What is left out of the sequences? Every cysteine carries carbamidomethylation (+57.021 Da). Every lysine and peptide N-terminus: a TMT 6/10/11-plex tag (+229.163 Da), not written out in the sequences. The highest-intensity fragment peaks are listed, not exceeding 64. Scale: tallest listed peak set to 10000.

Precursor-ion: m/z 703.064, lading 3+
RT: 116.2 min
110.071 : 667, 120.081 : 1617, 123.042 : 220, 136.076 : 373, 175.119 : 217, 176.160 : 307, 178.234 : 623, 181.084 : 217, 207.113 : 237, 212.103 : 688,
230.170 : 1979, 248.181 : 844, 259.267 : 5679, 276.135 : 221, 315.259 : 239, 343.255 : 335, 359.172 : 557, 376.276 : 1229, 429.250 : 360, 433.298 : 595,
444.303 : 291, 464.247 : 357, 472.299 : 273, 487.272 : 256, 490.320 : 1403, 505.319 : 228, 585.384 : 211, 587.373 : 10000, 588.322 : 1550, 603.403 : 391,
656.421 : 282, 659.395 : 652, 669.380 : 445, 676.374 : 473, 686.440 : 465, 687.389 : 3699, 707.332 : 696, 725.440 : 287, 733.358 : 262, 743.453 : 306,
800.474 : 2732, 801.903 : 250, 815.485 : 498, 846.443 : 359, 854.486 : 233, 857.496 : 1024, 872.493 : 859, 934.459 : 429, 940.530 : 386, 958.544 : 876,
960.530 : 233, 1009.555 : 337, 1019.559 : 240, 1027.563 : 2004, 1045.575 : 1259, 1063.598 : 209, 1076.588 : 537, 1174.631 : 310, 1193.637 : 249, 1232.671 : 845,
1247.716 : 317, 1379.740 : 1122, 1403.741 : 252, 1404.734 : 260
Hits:
* AGETVLGTSFQTVPGGK (firm, 99%)
Monoisotopic mass: 2106.1727 Da; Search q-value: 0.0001; Species: Bacillus subtilis; Neutral mass: 2106.170 Da
Peaks accounted for: y1 (376.28), y2 (433.30), y3 (490.32), y4 (587.37), y5 (686.44), b3 (487.27), b4 (588.32), b5 (687.39), b6 (800.47), b7 (857.50), b8 (958.54), b9 (1045.58), b5-H2O (669.38), b8-H2O (940.53), b9-H2O (1027.56), b10-H2O (1174.63), b12-H2O (1403.74), b12-NH3 (1404.73), a5 (659.40), int. PGG (212.10), int. FQ (276.14), F immonium (120.08), whole tag (230.17)
Probably mixed in: LEIASEFGVNLGADTTSR [z=3] - y1 (175.12), y4 (464.25), b2 (472.30), b3 (585.38), b4 (656.42), y7 (707.33), b5 (743.45), b6 (872.49), y9 (934.46), b7 (1019.56), b8 (1076.59)

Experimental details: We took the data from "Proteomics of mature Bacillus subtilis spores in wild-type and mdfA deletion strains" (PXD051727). Origin (species): Bacillus subtilis PY79. Recorded for this sample: strain: PY79; material: mature spores; extract: high pH reversed-phase peptide fraction; fraction: 5. Proteolysis: trypsin. Note that the instrument was Orbitrap Fusion.